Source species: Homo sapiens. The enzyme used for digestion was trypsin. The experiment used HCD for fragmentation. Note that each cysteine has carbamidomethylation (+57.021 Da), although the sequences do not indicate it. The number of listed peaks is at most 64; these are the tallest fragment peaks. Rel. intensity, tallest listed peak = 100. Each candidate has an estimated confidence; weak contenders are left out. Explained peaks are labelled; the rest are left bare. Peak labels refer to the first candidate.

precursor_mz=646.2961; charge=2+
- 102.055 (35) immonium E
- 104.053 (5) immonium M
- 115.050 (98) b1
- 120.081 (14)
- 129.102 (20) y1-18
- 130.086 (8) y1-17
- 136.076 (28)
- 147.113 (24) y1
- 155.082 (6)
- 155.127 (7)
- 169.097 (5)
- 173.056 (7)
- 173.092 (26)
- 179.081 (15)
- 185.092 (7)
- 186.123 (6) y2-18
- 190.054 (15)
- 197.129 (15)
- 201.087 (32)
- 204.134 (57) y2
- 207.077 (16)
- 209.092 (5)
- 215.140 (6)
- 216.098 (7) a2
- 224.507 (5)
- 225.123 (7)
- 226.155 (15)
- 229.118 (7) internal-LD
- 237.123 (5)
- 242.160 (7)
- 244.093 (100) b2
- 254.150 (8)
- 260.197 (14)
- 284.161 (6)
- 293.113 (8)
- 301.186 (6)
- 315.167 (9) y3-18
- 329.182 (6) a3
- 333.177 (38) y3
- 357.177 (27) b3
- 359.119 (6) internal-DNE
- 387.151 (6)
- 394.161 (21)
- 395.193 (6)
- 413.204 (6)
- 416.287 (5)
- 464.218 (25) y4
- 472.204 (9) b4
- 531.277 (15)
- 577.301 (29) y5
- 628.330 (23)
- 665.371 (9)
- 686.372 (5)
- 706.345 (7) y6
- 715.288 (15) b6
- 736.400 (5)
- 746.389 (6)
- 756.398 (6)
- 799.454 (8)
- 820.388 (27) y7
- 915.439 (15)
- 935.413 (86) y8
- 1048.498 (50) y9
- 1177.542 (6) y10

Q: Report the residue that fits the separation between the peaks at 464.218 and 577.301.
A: Difference 113.083, in line with leucine or isoleucine (L/I) (residue mass 113.084).

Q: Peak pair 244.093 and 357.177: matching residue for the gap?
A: For a gap of 113.084, the match is leucine or isoleucine (L/I), with residue mass 113.084.

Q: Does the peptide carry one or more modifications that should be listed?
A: Yes, modified as follows: carbamylation on the N-terminus.

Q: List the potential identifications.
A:
- [Carbamyl]-AELDNELMEGK, 0.99

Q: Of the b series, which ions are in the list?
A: b1, b2, b3, b4 and b6.

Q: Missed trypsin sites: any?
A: Zero missed sites.

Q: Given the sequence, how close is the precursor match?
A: The error is +1.1 ppm, given a calculated m/z of 646.2954.